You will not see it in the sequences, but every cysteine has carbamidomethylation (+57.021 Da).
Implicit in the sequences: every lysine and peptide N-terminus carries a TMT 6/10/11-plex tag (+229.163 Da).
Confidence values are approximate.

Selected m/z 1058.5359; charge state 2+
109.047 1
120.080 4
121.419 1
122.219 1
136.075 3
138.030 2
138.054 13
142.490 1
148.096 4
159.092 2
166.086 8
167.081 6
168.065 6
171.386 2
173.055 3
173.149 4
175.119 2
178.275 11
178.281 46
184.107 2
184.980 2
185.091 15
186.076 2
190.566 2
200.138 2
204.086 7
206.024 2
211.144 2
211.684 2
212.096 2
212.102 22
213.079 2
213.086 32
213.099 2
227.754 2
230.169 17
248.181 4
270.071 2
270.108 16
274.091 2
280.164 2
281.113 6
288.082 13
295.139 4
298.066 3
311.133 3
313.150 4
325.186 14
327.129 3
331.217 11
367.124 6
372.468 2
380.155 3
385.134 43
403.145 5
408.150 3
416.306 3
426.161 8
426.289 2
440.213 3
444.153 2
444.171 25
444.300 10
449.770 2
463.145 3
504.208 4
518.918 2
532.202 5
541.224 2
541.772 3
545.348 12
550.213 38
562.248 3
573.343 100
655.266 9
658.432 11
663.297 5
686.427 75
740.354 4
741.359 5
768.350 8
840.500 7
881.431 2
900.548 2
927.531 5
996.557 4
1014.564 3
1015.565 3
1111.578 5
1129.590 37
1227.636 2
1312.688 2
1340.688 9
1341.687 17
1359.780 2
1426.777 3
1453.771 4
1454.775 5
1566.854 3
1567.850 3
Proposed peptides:
#1 TLEIPGSSDPNIIPDGDF (prob. 0.99)
Modified residues: only the fixed ones | Molecular formula: C91[13C]4H147N20[15N]O33 | Calculated monoisotopic mass: 2115.0575 Da | Precursor error: -0.1 ppm | Intensity explained: 70% | Bonds covered: 13 of 17 | Measured neutral mass: 2115.057 Da | Termini: one end was not made by the enzyme | Stretches of unproven order: P5-G6, P10-N11, P14-G16
Labelled peaks: y1 +F = 166.09; y2 +D = 281.11; y5 +PDG = 550.21; y6 +I = 663.30; b1 +T = 331.22; b2 +L = 444.30; b3 +E = 573.34; b4 +I = 686.43; b6 +PG = 840.50; b7 +S = 927.53; b8 +S = 1014.56; b9 +D = 1129.59; b11 +PN = 1340.69; b12 +I = 1453.77; b13 +I = 1566.85; y5-H2O = 532.20; b2-H2O = 426.29; b8-H2O = 996.56; b9-H2O = 1111.58; a2 = 416.31; a3 = 545.35; a4 = 658.43; a11 = 1312.69; internal DG = 173.06; internal PN-CO = 184.11; internal DP-CO = 185.09; internal IP = 211.14; internal PN = 212.10; internal DP = 213.09; internal PDG = 270.11; internal DGD = 288.08; internal PNI = 325.19; internal DPN = 327.13; internal PDGD = 385.13; internal DPNI = 440.21; internal PGSSD = 444.17; internal PGSSDP = 541.22; Imm-F = 120.08; tag ion = 230.17; b8 isotope = 1015.57; b12 isotope = 1454.78; b13 isotope = 1567.85

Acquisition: The study's record names Canis lupus familiaris and Angiostrongylus vasorum. Recorded for this sample: material: plasma (citrate); health: healthy; tmt channels: Angiostrongylus vasorum ESP-treated and PBS control, 5 dogs each; extract: post-polymer N-terminal peptides (TAILS). Proteins were subjected to digestion with trypsin. MS instrument: Orbitrap Fusion Lumos | fragmentation: HCD.